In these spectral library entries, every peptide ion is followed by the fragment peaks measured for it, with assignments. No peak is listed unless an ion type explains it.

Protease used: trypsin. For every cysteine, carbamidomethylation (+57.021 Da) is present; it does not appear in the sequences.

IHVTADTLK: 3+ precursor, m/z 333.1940
  110.072 | 28% imm. H
  129.102 | 97% y1-18
  130.086 | 60% y1-17
  147.113 | 94% y1
  187.071 | 5% internal AD
  189.087 | 9% internal DT-28
  209.140 | 15% internal HV-28
  217.082 | 10% internal DT
  223.155 | 10% a2
  237.135 | 25% internal HV
  242.186 | 6% y2-18
  251.150 | 100% b2
  260.197 | 37% y2
  288.119 | 6% internal TAD
  320.171 | 13% internal HVT-18
  338.182 | 11% internal HVT
  350.218 | 46% b3
  361.244 | 34% y3
  409.218 | 5% internal HVTA
  433.255 | 37% b4-18
  451.265 | 27% b4
  458.260 | 22% y4-18
  476.271 | 34% y4
  504.290 | 11% b5-18
  522.303 | 10% b5
  529.297 | 9% y5-18
  547.306 | 11% y5
Confidence: 99%